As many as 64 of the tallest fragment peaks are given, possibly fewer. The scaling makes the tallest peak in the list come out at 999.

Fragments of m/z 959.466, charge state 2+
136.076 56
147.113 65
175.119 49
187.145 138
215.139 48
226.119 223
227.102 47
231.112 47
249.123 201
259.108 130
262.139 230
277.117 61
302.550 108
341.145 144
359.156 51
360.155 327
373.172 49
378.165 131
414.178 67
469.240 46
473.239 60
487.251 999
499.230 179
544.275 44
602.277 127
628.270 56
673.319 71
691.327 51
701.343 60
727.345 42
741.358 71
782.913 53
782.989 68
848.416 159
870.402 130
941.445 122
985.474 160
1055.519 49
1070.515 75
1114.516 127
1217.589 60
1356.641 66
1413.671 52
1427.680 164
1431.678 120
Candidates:
* EFTLAEIEHFVDPQDK (confidence 99%)
Theoretical neutral mass: 1916.9156 Da
Share of listed intensity explained: 82%
Source protein: glycine--tRNA ligase (KK1_019705, A0A151TDH7)
Residues: 331-346
Stretches of unproven order: E1-F2, P13-Q14
Identified fragments:
y1	147.113
y2	262.139
y4	487.251
y5	602.277
y6	701.343
y7	848.416
y8	985.474
y9	1114.516
y11	1356.641
y12	1427.680
b2	277.117
b3	378.165
b6	691.327
b9	1070.515
b10	1217.589
b12	1431.678
y3-NH3	373.172
y4-H2O	469.240
b2-H2O	259.108
b3-H2O	360.155
b4-H2O	473.239
b5-H2O	544.275
b6-H2O	673.319
b12-H2O	1413.671
a2	249.123
internal TL-CO	187.145
internal TL	215.139
internal PQ	226.119
internal DPQ	341.145
internal EHF	414.178
internal HFVD	499.230

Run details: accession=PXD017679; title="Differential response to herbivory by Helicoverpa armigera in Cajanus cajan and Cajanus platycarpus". Organism(s): Cajanus cajan. The sample: material: leaf. Digestion: trypsin. Instrument for these spectra: Q Exactive HF.